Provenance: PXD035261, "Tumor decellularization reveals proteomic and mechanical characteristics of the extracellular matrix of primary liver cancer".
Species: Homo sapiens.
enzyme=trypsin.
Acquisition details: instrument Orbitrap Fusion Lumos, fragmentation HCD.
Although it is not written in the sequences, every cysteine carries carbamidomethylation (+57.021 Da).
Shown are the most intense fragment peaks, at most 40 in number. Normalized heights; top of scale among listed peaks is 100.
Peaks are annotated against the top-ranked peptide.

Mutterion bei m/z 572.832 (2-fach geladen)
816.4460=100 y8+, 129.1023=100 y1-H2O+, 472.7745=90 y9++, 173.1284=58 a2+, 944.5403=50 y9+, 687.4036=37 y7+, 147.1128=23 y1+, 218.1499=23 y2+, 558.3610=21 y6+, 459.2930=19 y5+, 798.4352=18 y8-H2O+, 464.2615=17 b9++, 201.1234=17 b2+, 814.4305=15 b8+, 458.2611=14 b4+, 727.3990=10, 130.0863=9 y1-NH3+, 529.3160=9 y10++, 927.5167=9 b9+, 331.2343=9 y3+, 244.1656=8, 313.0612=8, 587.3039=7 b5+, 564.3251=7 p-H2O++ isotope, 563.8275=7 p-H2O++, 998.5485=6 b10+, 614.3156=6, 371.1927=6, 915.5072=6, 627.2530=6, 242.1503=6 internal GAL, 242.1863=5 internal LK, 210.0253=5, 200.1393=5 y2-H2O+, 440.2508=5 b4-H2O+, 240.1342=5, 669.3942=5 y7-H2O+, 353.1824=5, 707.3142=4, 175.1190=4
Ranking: {"SLKEEVGALAK": "near certain, 99%"}
Molecular formula: C50H89N13O17; Cleavages seen: 9 of 10; Source protein: Phenylalanine-4-hydroxylase (PAH, P00439); Peptide ends: one end was not made by the enzyme; Residues the ladder does not order: G7-A8